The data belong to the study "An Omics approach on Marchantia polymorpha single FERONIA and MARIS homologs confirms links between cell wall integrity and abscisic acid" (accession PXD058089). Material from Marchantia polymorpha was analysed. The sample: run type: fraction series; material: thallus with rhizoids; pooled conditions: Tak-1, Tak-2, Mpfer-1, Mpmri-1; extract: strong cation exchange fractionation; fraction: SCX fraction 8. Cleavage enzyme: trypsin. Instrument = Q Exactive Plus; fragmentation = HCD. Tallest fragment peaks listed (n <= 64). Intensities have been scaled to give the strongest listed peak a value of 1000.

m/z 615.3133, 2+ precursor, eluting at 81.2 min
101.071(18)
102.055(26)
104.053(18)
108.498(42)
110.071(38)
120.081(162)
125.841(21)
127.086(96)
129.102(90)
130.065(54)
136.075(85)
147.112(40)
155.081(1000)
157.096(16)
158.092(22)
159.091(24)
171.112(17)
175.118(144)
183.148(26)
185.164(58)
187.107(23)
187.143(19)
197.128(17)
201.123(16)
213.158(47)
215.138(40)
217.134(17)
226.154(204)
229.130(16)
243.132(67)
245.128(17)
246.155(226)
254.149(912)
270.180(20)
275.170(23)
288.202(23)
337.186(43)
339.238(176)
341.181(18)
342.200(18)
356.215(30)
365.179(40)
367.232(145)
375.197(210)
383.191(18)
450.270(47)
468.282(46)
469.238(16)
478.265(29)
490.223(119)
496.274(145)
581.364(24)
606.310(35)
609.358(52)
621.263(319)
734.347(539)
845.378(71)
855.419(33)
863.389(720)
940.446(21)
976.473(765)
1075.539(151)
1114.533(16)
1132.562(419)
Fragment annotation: 175.118: y1 +R; 246.155: y2 +A; 375.197: y3 +E; 490.223: y4 +D; 621.263: y5 +M; 734.347: y6 +L; 863.389: y7 +E; 976.473: y8 +L; 1075.539: y9 +V; 1132.562: y10 +G; 155.081: b2 +PG; 254.149: b3 +V; 367.232: b4 +L; 496.274: b5 +E; 609.358: b6 +L; 855.419: b8 +MD; 158.092: y1-NH3; 229.130: y2-NH3; 845.378: y7-H2O; 478.265: b5-H2O; 127.086: a2; 226.154: a3; 339.238: a4; 468.282: a5; 581.364: a6; 606.310: precursor-H2O^2; 129.102: int(GV-CO); 157.096: int(GV); 185.164: int(VL-CO); 213.158: int(VL); 215.138: int(LE-CO); 243.132: int(LE); 270.180: int(GVL); 342.200: int(VLE); 356.215: int(LEL); 102.055: Imm-E; 104.053: Imm-M
Possible peptides:
1. PGVLELMDEAR: confident
Modified residues: none
Formula: C52H88N14O18S
Error: -0.1 ppm
Matched intensity: 89%
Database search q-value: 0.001
Observed mass: 1228.612 Da